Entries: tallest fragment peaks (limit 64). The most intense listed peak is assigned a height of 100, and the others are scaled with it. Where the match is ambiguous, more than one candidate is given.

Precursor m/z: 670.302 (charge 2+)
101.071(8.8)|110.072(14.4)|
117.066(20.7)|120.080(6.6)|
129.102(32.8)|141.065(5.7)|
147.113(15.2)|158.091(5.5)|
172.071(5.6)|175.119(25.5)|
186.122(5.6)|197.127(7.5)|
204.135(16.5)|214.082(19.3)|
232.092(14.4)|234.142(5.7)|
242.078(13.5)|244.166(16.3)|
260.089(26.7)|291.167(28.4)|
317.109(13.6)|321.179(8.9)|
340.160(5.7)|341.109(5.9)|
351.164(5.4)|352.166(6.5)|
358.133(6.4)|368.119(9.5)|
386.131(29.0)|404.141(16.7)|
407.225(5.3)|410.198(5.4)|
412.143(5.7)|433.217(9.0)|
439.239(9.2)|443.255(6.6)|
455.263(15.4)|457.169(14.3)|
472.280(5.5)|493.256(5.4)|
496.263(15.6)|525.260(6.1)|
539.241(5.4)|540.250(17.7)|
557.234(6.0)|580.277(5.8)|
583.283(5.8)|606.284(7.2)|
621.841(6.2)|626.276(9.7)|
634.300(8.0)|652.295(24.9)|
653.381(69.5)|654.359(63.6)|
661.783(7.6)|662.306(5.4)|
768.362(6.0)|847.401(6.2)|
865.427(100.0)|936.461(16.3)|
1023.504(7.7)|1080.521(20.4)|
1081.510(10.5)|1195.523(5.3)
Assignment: (+57.02)-SDGSAPSTSTASSK
Estimated confidence: likely, 70%
Could also be: SD(+57.02)GSAPSTSTASSK, long shot, 15%; other, long shot, 15%
The site of the modification is ambiguous.
Taxon: Homo sapiens
Ion assignments (top candidate):
m/z 147.11: y1
m/z 234.14: y2
m/z 321.18: y3
m/z 493.26: y5
m/z 768.36: y8
m/z 865.43: y9
m/z 433.22: y9^2
m/z 936.46: y10
m/z 1023.50: y11
m/z 1080.52: y12
m/z 1195.52: y13
m/z 260.09: b2
m/z 317.11: b3
m/z 404.14: b4
m/z 129.10: y1-18
m/z 847.40: y9-18
m/z 242.08: b2-18
m/z 386.13: b4-18
m/z 457.17: b5-18
m/z 117.07: a1
m/z 232.09: a2
m/z 661.78: p-17^2

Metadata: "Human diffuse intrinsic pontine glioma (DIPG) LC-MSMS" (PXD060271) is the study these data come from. In terms of species, the sample is from Homo sapiens. Protease for the digest: trypsin. Instrument = Q Exactive HF; fragmentation = HCD.